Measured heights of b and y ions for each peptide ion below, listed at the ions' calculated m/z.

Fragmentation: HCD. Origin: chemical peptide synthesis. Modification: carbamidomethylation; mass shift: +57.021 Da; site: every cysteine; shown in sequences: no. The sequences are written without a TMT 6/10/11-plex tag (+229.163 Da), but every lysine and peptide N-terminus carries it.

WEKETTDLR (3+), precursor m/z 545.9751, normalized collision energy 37
1. 175.119|16% y1
2. 288.203|100% y2
3. 416.250|3% b1
4. 451.779|3% b3++
5. 516.300|6% b4++
6. 545.292|6% b2
7. 546.317|35% y7++
8. 566.824|4% b5++
9. 605.325|2% y5
10. 610.838|2% y8++
11. 617.348|4% b6++
12. 674.861|84% b7++
13. 731.403|4% b8++

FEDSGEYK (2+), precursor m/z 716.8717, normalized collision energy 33
1. 376.276|38% y1
2. 377.239|33% b1
3. 506.281|28% b2
4. 539.339|42% y2
5. 621.308|100% b3
6. 668.382|6% y3
7. 725.403|18% y4
8. 765.362|6% b5
9. 812.435|71% y5
10. 894.404|23% b6
11. 927.462|18% y6
12. 1056.505|15% y7

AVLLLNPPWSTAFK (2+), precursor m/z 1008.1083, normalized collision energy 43
1. 301.207|62% b1
2. 376.276|23% y1
3. 400.276|89% b2
4. 513.360|100% b3
5. 523.344|20% y2
6. 581.827|3% y8++
7. 594.381|13% y3
8. 626.444|57% b4
9. 695.429|9% y4
10. 739.528|15% b5
11. 782.461|12% y5
12. 853.571|10% b6
13. 968.540|4% y6
14. 1065.593|9% y7
15. 1162.646|13% y8

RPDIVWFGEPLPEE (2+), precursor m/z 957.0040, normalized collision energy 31
1. 148.060|5% y1
2. 277.103|5% y2
3. 374.156|100% y3
4. 386.271|5% b1
5. 572.329|6% b7++
6. 584.293|12% y5
7. 598.351|16% b3
8. 665.361|36% b9++
9. 713.888|57% b10++
10. 770.430|59% b11++
11. 810.503|6% b5
12. 883.477|19% b13++
13. 1143.651|5% b7
14. 1329.715|22% b9
15. 1539.852|19% b11

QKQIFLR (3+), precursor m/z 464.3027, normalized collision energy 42
1. 120.081|51% F immonium
2. 175.119|100% y1
3. 288.203|9% y2
4. 358.247|34% b2++
5. 422.276|79% b3++
6. 435.271|11% y3
7. 478.818|33% b4++
8. 517.340|5% y6++
9. 548.355|6% y4
10. 552.352|11% b5++
11. 676.414|5% y5
12. 843.545|1% b3
13. 1033.672|1% y6

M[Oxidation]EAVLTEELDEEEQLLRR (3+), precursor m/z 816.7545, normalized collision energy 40
1. 175.119|100% y1
2. 222.656|2% y3++
3. 279.198|3% y4++
4. 331.220|6% y2
5. 343.227|25% y5++
6. 377.206|6% b1
7. 407.748|25% y6++
8. 444.304|5% y3
9. 472.270|23% y7++
10. 506.248|14% b2
11. 536.791|80% y8++
12. 557.388|5% y4
13. 577.285|24% b3
14. 594.304|7% y9++
15. 650.846|19% y10++
16. 676.354|36% b4
17. 685.447|8% y5
18. 715.368|14% y11++
19. 779.889|7% y12++
20. 789.438|17% b5
21. 814.489|8% y6
22. 830.413|7% y13++
23. 886.955|7% y14++
24. 890.485|5% b6
25. 936.489|7% y15++
26. 943.532|6% y7
27. 972.008|12% y16++
28. 1019.528|3% b7
29. 1036.529|8% y17++
30. 1072.575|12% y8
31. 1148.571|2% b8
32. 1187.601|5% y9
33. 1300.686|2% y10
34. 1429.728|1% y11
35. 1659.818|2% y13

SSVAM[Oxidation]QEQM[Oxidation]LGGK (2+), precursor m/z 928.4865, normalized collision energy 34
1. 317.202|41% b1
2. 376.276|32% y1
3. 404.234|57% b2
4. 433.297|39% y2
5. 490.319|100% y3
6. 503.303|82% b3
7. 574.340|78% b4
8. 603.403|48% y4
9. 721.375|18% b5
10. 750.438|13% y5
11. 849.434|14% b6
12. 878.497|17% y6
13. 978.476|14% b7
14. 1007.539|8% y7
15. 1106.535|9% b8
16. 1135.598|6% y8
17. 1253.570|2% b9
18. 1282.633|2% y9
19. 1353.670|4% y10
20. 1366.654|3% b10

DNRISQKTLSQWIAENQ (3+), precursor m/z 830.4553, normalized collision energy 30
1. 147.076|63% y1
2. 261.119|62% y2
3. 308.174|12% b3++
4. 345.197|93% b1
5. 461.199|10% y4
6. 701.414|41% b8++
7. 757.956|26% b9++
8. 801.472|16% b10++
9. 815.457|59% b5
10. 865.502|100% b11++
11. 958.541|89% b12++
12. 1015.083|59% b13++
13. 1050.602|51% b14++
14. 1073.084|30% y16++
15. 1115.123|45% b15++
16. 1172.145|29% b16++

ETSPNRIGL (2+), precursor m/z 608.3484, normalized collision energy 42
1. 132.102|7% y1
2. 189.123|12% y2
3. 302.207|3% y3
4. 359.213|37% b1
5. 457.748|33% b6++
6. 458.309|4% y4
7. 460.260|27% b2
8. 514.290|2% b7++
9. 542.801|8% b8++
10. 547.292|100% b3
11. 572.352|3% y5
12. 644.345|2% b4
13. 669.404|17% y6
14. 756.436|11% y7
15. 758.388|20% b5
16. 857.484|29% y8

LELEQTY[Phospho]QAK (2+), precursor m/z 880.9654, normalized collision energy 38
1. 343.254|51% b1
2. 376.276|70% y1
3. 447.313|43% y2
4. 472.297|100% b2
5. 575.371|23% y3
6. 585.381|36% b3
7. 714.424|46% b4
8. 818.401|11% y4
9. 842.482|26% b5
10. 919.449|14% y5
11. 943.530|13% b6
12. 1176.550|4% y7
13. 1186.559|5% b7
14. 1289.634|5% y8
15. 1314.618|6% b8
16. 1385.655|5% b9
17. 1418.677|2% y9

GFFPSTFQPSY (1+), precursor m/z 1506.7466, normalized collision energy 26
1. 366.166|2% y3
2. 434.260|4% b2
3. 581.328|21% b3
4. 678.381|1% b4
5. 765.413|6% b5
6. 866.461|14% b6
7. 926.425|15% y8
8. 1013.529|27% b7
9. 1073.494|7% y9
10. 1141.588|100% b8
11. 1220.562|1% y10
12. 1238.641|1% b9
13. 1325.673|9% b10

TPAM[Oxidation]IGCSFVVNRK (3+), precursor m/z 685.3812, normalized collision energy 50
1. 266.692|3% y2++
2. 323.714|3% y3++
3. 331.218|100% b1
4. 376.276|87% y1
5. 422.782|4% y5++
6. 428.271|3% b2
7. 496.316|7% y6++
8. 499.308|80% b3
9. 532.377|6% y2
10. 539.832|8% y7++
11. 648.358|8% y9++
12. 704.900|6% y10++
13. 745.488|12% y4
14. 844.557|9% y5
15. 991.625|7% y6
16. 1078.657|9% y7
17. 1238.688|7% y8
18. 1295.709|24% y9
19. 1408.793|7% y10

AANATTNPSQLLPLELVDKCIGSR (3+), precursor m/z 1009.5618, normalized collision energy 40
1. 175.119|6% y1
2. 262.151|1% y2
3. 301.207|17% b1
4. 319.172|5% y3
5. 372.244|13% b2
6. 432.257|4% y4
7. 475.276|21% y6++
8. 486.287|28% b3
9. 532.790|1% y7++
10. 557.324|33% b4
11. 582.324|1% y8++
12. 592.287|6% y5
13. 638.866|4% y9++
14. 658.372|38% b5
15. 703.387|2% y10++
16. 759.420|36% b6
17. 759.929|1% y11++
18. 808.456|18% y12++
19. 864.998|4% y13++
20. 873.463|100% b7
21. 949.545|47% y6
22. 970.516|2% b8
23. 1057.548|11% b9
24. 1064.572|7% y7
25. 1163.640|6% y8
26. 1185.606|12% b10
27. 1276.724|10% y9
28. 1298.690|6% b11
29. 1354.756|2% b21++
30. 1405.767|5% y10
31. 1411.774|3% b12
32. 1518.851|4% y11
33. 1615.904|55% y12
34. 1728.988|7% y13
35. 1842.072|2% y14

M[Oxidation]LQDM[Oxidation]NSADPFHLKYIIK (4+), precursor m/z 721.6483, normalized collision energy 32
1. 376.276|21% y1
2. 377.206|3% b1
3. 458.308|13% y7+++
4. 489.360|30% y2
5. 490.290|8% b2
6. 507.330|3% y8+++
7. 539.681|42% y9+++
8. 561.886|28% y5++
9. 578.024|7% y10+++
10. 602.444|9% y3
11. 618.348|8% b3
12. 630.713|3% y12+++
13. 668.728|4% y13+++
14. 686.958|26% y7++
15. 733.375|19% b4
16. 760.492|9% y8++
17. 761.383|3% b15+++
18. 765.507|19% y4
19. 799.078|5% b16+++
20. 809.018|100% y9++
21. 836.463|3% y17+++
22. 866.532|33% y10++
23. 880.411|9% b5
24. 881.411|3% b13++
25. 902.050|22% y11++
26. 945.566|13% y12++
27. 1002.588|16% y13++
28. 1152.523|3% b8
29. 1267.550|14% b9